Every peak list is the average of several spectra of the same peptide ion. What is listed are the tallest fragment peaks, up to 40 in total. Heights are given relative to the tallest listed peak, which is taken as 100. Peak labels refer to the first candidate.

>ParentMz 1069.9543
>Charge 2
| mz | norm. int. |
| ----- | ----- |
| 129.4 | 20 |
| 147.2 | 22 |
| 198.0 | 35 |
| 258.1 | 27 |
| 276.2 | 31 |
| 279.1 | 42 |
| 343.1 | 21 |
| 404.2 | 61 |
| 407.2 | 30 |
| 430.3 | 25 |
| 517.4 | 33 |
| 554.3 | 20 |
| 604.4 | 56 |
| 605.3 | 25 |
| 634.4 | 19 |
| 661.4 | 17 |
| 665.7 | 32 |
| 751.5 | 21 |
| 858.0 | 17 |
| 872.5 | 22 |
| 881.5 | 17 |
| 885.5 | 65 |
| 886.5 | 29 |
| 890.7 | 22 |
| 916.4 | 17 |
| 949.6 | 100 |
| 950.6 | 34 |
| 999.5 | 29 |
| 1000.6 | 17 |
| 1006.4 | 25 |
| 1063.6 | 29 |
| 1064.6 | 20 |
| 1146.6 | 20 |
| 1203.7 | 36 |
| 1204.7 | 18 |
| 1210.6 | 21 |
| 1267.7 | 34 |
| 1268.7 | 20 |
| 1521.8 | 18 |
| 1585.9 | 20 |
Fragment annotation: y(1) +K = 147.2 | y(2) +E = 276.2 | y(4) +GA = 404.2 | y(5) +L = 517.4 | y(6) +S = 604.4 | y(7) +M[Oxidation] = 751.5 | y(9) +PT = 949.6 | y(10) +N = 1063.6 | y(11) +F = 1210.6 | y(12) +G = 1267.7 | y(12)++ = 634.4 | y(16) = 1585.9 | b(2) +MM[Oxidation] = 279.1 | b(3) +Q = 407.2 | b(4) +M[Oxidation] = 554.3 | b(8) = 872.5 | y(2)-H2O = 258.1 | y(17)-H2O++ = 858.0 | y(6) 13C = 605.3 | y(9) 13C = 950.6 | y(10) 13C = 1064.6 | y(12) 13C = 1268.7
Peptide matches:
#1 MM[Oxidation]QM[Oxidation]GGGFGFNPTM[Oxidation]SLGAEK [about even, 60%]
#2 M[Oxidation]MQM[Oxidation]GGGFGFNPTM[Oxidation]SLGAEK [about even, 40%]
The site of the modification is ambiguous.

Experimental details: Derived from Zea mays. The technique used to fragment the peptides was HCD. The fragment scans are low resolution (about ±0.5 m/z).